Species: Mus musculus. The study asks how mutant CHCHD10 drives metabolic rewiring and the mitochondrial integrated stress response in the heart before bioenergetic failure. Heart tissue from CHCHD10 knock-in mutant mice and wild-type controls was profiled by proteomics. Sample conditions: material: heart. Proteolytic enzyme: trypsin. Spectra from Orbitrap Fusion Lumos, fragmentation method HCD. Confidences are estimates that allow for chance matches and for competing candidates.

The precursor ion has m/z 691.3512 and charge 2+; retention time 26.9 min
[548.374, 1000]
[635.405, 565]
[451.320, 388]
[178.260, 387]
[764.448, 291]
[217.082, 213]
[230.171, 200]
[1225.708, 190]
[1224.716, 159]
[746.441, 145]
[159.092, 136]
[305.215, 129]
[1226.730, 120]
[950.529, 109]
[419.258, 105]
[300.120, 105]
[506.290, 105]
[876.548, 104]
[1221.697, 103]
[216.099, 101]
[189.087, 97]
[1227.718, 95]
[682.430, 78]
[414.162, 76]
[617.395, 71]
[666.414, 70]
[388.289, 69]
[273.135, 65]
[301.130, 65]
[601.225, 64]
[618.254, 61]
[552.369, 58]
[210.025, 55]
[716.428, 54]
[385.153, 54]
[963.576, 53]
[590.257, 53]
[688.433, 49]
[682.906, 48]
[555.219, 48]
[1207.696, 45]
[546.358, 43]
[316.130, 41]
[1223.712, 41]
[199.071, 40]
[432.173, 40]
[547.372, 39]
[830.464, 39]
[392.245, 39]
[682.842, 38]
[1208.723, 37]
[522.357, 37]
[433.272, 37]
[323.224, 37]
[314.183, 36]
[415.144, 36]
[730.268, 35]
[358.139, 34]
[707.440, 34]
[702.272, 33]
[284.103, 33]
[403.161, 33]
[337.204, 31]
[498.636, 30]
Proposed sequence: SETNWESPK[TMTpro] - secure
PTMs: a TMTpro tag on K9 | Molecular formula: C54[13C]7H93N13[15N]2O21 | Calculated mass: 1380.6846 Da | Error: +2.3 ppm | Intensity explained: 59% | Cleavages seen: 6 of 8 | Protein: Protein LYRIC (Mtdh, Q80WJ7) | Residues: 559-567 | Organism: Mus musculus | Order taken from the database: S1-E2, T3-N4
Ion assignments: W immonium = 159.092, a2 = 189.087, b2-H2O = 199.071, internal TN = 216.099, b2 = 217.082, internal NW-CO = 273.135, b3-H2O = 300.120, internal NW = 301.130, whole tag = 305.215, internal WE = 316.130, internal WES-H2O = 385.153, internal WES = 403.161, b4-H2O = 414.162, b4-NH3 = 415.144, b4 = 432.173, y1 = 451.320, y2 = 548.374, a5 = 590.257, b5-NH3 = 601.225, y3-H2O = 617.395, b5 = 618.254, y3 = 635.405, p-NH3^2 = 682.842, b6-NH3 = 730.268, y4-H2O = 746.441, y4 = 764.448, y5 = 950.529